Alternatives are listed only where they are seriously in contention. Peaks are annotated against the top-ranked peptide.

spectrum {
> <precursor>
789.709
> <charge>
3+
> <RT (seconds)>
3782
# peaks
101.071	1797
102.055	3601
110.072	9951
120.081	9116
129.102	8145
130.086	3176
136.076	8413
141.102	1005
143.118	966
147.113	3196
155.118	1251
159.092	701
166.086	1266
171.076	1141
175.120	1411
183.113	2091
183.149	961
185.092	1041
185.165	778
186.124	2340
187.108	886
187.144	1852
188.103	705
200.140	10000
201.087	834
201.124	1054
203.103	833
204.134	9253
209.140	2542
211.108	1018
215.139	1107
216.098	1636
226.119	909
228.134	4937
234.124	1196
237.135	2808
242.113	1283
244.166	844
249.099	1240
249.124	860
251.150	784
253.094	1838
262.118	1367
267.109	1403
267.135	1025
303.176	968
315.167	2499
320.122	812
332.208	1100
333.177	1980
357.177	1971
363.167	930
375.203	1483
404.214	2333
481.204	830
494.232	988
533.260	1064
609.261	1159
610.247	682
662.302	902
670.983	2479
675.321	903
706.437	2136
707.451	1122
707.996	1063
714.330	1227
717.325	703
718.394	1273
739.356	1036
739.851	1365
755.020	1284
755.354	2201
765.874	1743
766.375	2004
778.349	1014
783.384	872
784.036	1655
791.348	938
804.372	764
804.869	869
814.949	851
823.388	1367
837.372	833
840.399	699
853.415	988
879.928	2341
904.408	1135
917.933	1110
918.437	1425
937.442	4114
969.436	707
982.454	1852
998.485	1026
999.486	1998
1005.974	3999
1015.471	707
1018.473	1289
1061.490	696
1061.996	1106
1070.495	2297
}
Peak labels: imm. Q = 101.071, imm. E = 102.055, imm. H = 110.072, y(1)-H2O = 129.102, y(1)-NH3 = 130.086, y(1) = 147.113, y(2)-H2O = 186.124, y(2)-NH3 = 187.108, a(2) = 200.140, internal-EA = 201.087, y(2) = 204.134, b(2)-NH3 = 211.108, b(2) = 228.134, internal-EH-H2O = 249.099, internal-HD = 253.094, internal-EH = 267.109, y(5)^2 = 267.135, y(3)-H2O = 315.167, y(3) = 333.177, b(3) = 357.177, y(4) = 404.214, internal-HDLD = 481.204, b(4) = 494.232, y(5) = 533.260, b(5) = 609.261, y(6) = 662.302, y(17)^3 = 670.983, b(11)^2 = 675.321, b(12)^2 = 739.356, y(13)^2 = 765.874, y(13)^2 iso1 = 766.375, precursor-NH3^3 = 784.036, y(7) = 791.348, y(14)^2 = 823.388, b(7) = 837.372, b(14)^2 = 853.415, y(15)^2 = 879.928, b(15)^2 = 917.933, b(15)^2 iso1 = 918.437, y(16)^2 = 937.442, b(16)^2 = 982.454, y(17)^2 = 1005.974, y(9) = 1018.473, y(18)-H2O^2 = 1061.490, y(18)-H2O^2 iso1 = 1061.996, y(18)^2 = 1070.495
Candidates:
* NLEHDLDNLREQVEEEAEGK | 99%
Mods: none
Molecular formula: C97H155N29O40

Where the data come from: Source organism: Drosophila melanogaster. Sample details: strain: w1118; material: ovary; genotype: wild type (control); time: 3-5 days old; treatment: Nxf3 immunoprecipitation; extract: anti-Nxf3 immunoprecipitate, on-bead trypsin digest. The proteins had been digested by trypsin. Mass spectrometer: Q Exactive HF. Fragmentation method: HCD.